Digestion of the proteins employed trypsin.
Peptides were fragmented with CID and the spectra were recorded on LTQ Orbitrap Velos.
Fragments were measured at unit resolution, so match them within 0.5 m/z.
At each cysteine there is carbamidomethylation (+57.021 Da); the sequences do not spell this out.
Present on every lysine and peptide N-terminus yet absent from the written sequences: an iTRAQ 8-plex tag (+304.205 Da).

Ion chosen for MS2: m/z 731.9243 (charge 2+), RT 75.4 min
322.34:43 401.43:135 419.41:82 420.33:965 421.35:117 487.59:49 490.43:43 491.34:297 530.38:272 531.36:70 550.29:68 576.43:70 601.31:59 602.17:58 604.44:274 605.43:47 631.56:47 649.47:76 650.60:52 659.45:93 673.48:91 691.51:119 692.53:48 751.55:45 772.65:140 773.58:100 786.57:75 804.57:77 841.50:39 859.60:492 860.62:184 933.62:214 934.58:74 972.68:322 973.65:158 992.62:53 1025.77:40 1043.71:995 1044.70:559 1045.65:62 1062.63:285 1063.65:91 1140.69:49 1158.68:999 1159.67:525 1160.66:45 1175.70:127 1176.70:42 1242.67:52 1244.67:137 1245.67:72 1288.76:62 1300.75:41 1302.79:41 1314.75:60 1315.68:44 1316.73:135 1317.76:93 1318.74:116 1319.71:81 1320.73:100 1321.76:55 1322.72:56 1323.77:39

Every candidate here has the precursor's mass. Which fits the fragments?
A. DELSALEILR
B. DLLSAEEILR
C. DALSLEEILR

Best fit: C
For the b and y ions, the match counts are 9 for A, 10 for B and 16 for C.

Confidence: 99%
Assigned peaks: 401.43 y3 +ILR | 530.38 y4 +E | 659.45 y5 +E | 772.65 y6 +L | 859.60 y7 +S | 972.68 y8 +L | 1043.71 y9 +A | 420.33 b1 +D | 491.34 b2 +A | 604.44 b3 +L | 691.51 b4 +S | 804.57 b5 +L | 933.62 b6 +E | 1062.63 b7 +E | 1175.70 b8 +I | 1288.76 b9 +L | 841.50 y7-H2O | 1025.77 y9-H2O | 673.48 b4-H2O | 786.57 b5-H2O | 576.43 a3 | 421.35 b1 M+1 | 531.36 y4 M+1 | 605.43 b3 M+1 | 692.53 b4 M+1 | 860.62 y7 M+1 | 934.58 b6 M+1 | 973.65 y8 M+1 | 1044.70 y9 M+1 | 1063.65 b7 M+1 | 1176.70 b8 M+1